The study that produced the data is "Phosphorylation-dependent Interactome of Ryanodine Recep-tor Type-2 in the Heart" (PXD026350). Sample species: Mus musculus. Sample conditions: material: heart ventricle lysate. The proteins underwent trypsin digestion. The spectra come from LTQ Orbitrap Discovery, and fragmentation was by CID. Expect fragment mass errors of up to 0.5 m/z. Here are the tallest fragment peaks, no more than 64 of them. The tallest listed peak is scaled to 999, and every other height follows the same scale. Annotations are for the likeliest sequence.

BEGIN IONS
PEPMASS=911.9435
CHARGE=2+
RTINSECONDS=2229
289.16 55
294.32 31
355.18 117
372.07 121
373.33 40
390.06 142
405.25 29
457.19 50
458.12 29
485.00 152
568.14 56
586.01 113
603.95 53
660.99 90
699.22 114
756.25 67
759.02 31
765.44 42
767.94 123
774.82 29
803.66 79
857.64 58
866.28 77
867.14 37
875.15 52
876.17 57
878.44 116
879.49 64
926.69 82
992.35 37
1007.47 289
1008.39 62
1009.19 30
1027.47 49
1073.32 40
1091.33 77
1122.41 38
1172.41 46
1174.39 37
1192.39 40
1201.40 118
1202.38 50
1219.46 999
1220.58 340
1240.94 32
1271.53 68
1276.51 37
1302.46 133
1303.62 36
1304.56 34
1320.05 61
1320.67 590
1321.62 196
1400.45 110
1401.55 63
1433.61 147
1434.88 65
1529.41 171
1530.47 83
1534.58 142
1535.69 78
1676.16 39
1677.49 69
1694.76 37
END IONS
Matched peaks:
  294.32 y2+ +FK
  878.44 y7+
  1007.47 y8+ +E
  1122.41 y9+ +D
  1219.46 y10+ +P
  1320.67 y11+ +T
  660.99 y11++
  1433.61 y12+ +I
  1534.58 y13+ +T
  767.94 y13++
  289.16 b2+ +[+57.0215]-C[+57.0215]A
  390.06 b3+ +T
  1172.41 b10+
  1271.53 b11+ +V
  1400.45 b12+ +E
  1529.41 b13+ +E
  405.25 y3-H2O+
  1201.40 y10-H2O+
  1302.46 y11-H2O+
  372.07 b3-H2O+
  485.00 b4-H2O+
  586.01 b5-H2O+
  879.49 y7+ 13C
  1008.39 y8+ 13C
  1220.58 y10+ 13C
  1321.62 y11+ 13C
  1401.55 b12+ 13C
  1530.47 b13+ 13C
  1535.69 y13+ 13C
Hits:
  [+57.0215]-C[+57.0215]ATITPDEARVEEFK, high
Monoisotopic mass: 1821.8567 Da
Precursor mass error: +8.6 ppm
Explained intensity: 72%
Precursor neutral mass: 1821.872 Da
Residues whose order the peaks leave open: C1-A2, A9-R10, F14-K15